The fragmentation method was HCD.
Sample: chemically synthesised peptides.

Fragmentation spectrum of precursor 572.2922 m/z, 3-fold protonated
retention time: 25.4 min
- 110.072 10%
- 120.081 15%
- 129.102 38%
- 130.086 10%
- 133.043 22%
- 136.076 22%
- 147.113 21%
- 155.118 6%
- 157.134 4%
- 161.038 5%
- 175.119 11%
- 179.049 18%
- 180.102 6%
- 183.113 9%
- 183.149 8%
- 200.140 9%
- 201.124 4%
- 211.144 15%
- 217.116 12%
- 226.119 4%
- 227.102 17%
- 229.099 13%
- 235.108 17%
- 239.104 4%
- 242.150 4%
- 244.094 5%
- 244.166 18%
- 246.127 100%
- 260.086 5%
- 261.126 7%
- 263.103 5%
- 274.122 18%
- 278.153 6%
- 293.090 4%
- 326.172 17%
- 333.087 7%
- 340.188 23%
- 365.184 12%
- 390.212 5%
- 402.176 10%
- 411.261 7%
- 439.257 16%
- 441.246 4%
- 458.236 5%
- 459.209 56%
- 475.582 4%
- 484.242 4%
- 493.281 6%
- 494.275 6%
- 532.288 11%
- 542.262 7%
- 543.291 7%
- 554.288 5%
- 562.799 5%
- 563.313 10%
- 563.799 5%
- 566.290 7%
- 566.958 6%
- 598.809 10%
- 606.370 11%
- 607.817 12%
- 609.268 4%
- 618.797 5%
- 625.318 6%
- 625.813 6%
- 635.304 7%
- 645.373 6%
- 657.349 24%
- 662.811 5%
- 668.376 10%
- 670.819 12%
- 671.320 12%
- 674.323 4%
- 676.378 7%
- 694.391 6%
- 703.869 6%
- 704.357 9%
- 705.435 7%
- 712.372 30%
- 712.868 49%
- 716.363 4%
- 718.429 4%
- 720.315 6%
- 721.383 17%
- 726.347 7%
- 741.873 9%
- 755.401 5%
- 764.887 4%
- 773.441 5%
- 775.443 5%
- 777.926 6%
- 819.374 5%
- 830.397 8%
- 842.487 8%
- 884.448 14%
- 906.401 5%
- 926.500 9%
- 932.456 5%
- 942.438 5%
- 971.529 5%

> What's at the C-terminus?
K, lysine.

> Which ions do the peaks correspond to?
110.07 -> imm. H; 129.10 -> y1-H2O; 130.09 -> y1-NH3; 133.04 -> a1; 147.11 -> y1; 246.13 -> a2; 261.13 -> y2-NH3; 274.12 -> b2; 278.15 -> y2; 365.18 -> y3; 402.18 -> b3; 493.28 -> y4; 543.29 -> y9++; 566.29 -> precursor-H2O+++; 598.81 -> y10-H2O++; 606.37 -> y5; 607.82 -> y10++; 657.35 -> y11++; 705.44 -> y6; 712.37 -> y12-H2O++; 712.87 -> y12-NH3++; 721.38 -> y12++; 777.93 -> y13++; 842.49 -> y7; 971.53 -> y8

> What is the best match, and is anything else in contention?
C(cam)LQVENEHVLKSMK
P(correct): 99%

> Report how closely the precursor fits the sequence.
Against the calculated m/z of 572.2920, the error is +0.3 ppm.

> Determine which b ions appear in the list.
b2 and b3.